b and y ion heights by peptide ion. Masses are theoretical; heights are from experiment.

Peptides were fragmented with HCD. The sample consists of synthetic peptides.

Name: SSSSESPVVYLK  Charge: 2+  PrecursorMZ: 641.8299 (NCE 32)
	m/z 147.113 (31) <y1>
	m/z 175.071 (71) <b2>
	m/z 260.197 (29) <y2>
	m/z 262.103 (5) <b3>
	m/z 349.135 (3) <b4>
	m/z 359.729 (14) <y6^2+>
	m/z 403.245 (5) <y7^2+>
	m/z 423.260 (74) <y3>
	m/z 478.178 (4) <b5>
	m/z 522.329 (38) <y4>
	m/z 565.210 (2) <b6>
	m/z 621.397 (6) <y5>
	m/z 718.450 (95) <y6>
	m/z 761.331 (2) <b8>
	m/z 805.482 (100) <y7>
	m/z 860.400 (1) <b9>
	m/z 934.524 (41) <y8>
	m/z 1021.556 (43) <y9>
	m/z 1108.589 (39) <y10>
	m/z 1195.620 (1) <y11>

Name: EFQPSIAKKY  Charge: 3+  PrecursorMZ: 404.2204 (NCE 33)
	m/z 182.081 (30) <y1>
	m/z 255.158 (4) <y4^2+>
	m/z 277.118 (2) <b2>
	m/z 310.176 (91) <y2>
	m/z 311.700 (3) <y5^2+>
	m/z 355.216 (7) <y6^2+>
	m/z 403.742 (100) <y7^2+>
	m/z 405.177 (11) <b3>
	m/z 438.271 (26) <y3>
	m/z 509.308 (52) <y4>
	m/z 515.290 (8) <b9^2+>
	m/z 589.262 (2) <b5>
	m/z 622.392 (21) <y5>
	m/z 709.424 (46) <y6>
	m/z 806.477 (13) <y7>

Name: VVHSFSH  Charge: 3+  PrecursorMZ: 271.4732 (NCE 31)
	m/z 156.077 (100) <y1>
	m/z 168.605 (1) <b3^2+>
	m/z 243.109 (53) <y2>
	m/z 307.638 (57) <y5^2+>
	m/z 390.177 (10) <y3>
	m/z 477.209 (34) <y4>
	m/z 614.268 (4) <y5>

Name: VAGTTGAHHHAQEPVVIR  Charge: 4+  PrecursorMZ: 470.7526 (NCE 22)
	m/z 171.113 (13) <b2>
	m/z 292.200 (5) <y5^2+>
	m/z 387.271 (3) <y3>
	m/z 433.206 (3) <b13^3+>
	m/z 465.557 (2) <b14^3+>
	m/z 517.943 (3) <y14^3+>
	m/z 551.625 (3) <y15^3+>
	m/z 570.633 (100) <y16^3+>
	m/z 583.393 (10) <y5>
	m/z 584.784 (1) <b12^2+>
	m/z 593.328 (2) <y10^2+>
	m/z 594.312 (89) <y17^3+>
	m/z 649.305 (4) <b13^2+>
	m/z 661.857 (2) <y11^2+>
	m/z 712.435 (2) <y6>
	m/z 725.887 (2) <y13^2+>
	m/z 776.411 (2) <y14^2+>
	m/z 840.494 (1) <y7>

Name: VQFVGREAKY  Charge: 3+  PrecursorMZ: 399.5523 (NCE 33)
	m/z 182.081 (41) <y1>
	m/z 228.134 (27) <b2>
	m/z 310.176 (16) <y2>
	m/z 362.193 (10) <y6^2+>
	m/z 375.203 (5) <b3>
	m/z 381.213 (4) <y3>
	m/z 411.727 (13) <y7^2+>
	m/z 485.261 (23) <y8^2+>
	m/z 510.256 (3) <y4>
	m/z 531.293 (3) <b5>
	m/z 549.291 (2) <y9^2+>
	m/z 666.357 (2) <y5>
	m/z 723.378 (100) <y6>
	m/z 822.447 (76) <y7>
	m/z 969.515 (10) <y8>

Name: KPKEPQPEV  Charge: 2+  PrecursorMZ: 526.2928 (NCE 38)
	m/z 118.086 (10) <y1>
	m/z 226.155 (34) <b2>
	m/z 247.129 (10) <y2>
	m/z 290.676 (5) <b5^2+>
	m/z 344.182 (100) <y3>
	m/z 354.250 (5) <b3>
	m/z 354.706 (10) <b6^2+>
	m/z 403.232 (16) <b7^2+>
	m/z 467.753 (5) <b8^2+>
	m/z 483.293 (17) <b4>
	m/z 569.293 (9) <y5>
	m/z 708.404 (74) <b6>
	m/z 826.430 (3) <y7>
	m/z 923.483 (17) <y8>
	m/z 934.499 (5) <b8>

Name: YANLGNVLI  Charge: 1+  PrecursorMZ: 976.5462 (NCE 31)
	m/z 235.108 (24) <b2>
	m/z 245.186 (7) <y2>
	m/z 349.151 (100) <b3>
	m/z 462.235 (23) <b4>
	m/z 519.256 (11) <b5>
	m/z 633.299 (30) <b6>
	m/z 732.367 (72) <b7>
	m/z 845.452 (10) <b8>

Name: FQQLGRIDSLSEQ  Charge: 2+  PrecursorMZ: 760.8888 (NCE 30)
	m/z 147.076 (100) <y1>
	m/z 276.134 (23) <b2>
	m/z 363.151 (9) <y3>
	m/z 404.193 (11) <b3>
	m/z 502.754 (3) <y9^2+>
	m/z 523.275 (4) <b9^2+>
	m/z 579.817 (5) <b10^2+>
	m/z 730.399 (6) <b6>
	m/z 958.510 (12) <b8>
	m/z 1004.501 (14) <y9>
	m/z 1045.542 (10) <b9>
	m/z 1117.585 (12) <y10>
	m/z 1158.627 (18) <b10>
	m/z 1245.643 (26) <y11>
	m/z 1374.701 (15) <b12>

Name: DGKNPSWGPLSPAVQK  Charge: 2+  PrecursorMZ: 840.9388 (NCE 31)
	m/z 147.113 (44) <y1>
	m/z 275.171 (28) <y2>
	m/z 301.151 (30) <b3>
	m/z 374.240 (21) <y3>
	m/z 415.194 (100) <b4>
	m/z 542.330 (83) <y5>
	m/z 599.278 (8) <b6>
	m/z 629.362 (37) <y6>
	m/z 785.358 (13) <b7>
	m/z 839.499 (44) <y8>
	m/z 896.520 (77) <y9>
	m/z 1082.599 (28) <y10>
	m/z 1169.631 (22) <y11>
	m/z 1266.684 (82) <y12>
	m/z 1380.727 (15) <y13>

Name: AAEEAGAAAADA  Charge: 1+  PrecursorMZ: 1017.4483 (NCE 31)
	m/z 143.081 (16) <b2>
	m/z 272.124 (23) <b3>
	m/z 347.156 (7) <y4>
	m/z 401.167 (29) <b4>
	m/z 472.204 (24) <b5>
	m/z 529.225 (53) <b6>
	m/z 546.252 (9) <y7>
	m/z 600.262 (100) <b7>
	m/z 671.299 (92) <b8>
	m/z 742.337 (42) <b9>
	m/z 813.374 (10) <b10>

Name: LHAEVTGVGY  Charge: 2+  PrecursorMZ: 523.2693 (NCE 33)
	m/z 182.081 (100) <y1>
	m/z 239.103 (92) <y2>
	m/z 251.150 (21) <b2>
	m/z 322.187 (13) <b3>
	m/z 451.230 (19) <b4>
	m/z 496.240 (2) <y5>
	m/z 550.298 (18) <b5>
	m/z 651.346 (6) <b6>
	m/z 708.367 (59) <b7>
	m/z 807.436 (25) <b8>
	m/z 864.457 (13) <b9>

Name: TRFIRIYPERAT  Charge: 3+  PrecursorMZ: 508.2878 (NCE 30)
	m/z 120.066 (91) <y1>
	m/z 287.153 (22) <y5^2+>
	m/z 337.708 (59) <b5^2+>
	m/z 347.204 (12) <y3>
	m/z 475.782 (34) <b7^2+>
	m/z 503.277 (25) <y8^2+>
	m/z 559.819 (9) <y9^2+>
	m/z 573.299 (100) <y5>
	m/z 588.830 (53) <b9^2+>
	m/z 633.354 (84) <y10^2+>
	m/z 736.362 (25) <y6>
	m/z 849.446 (22) <y7>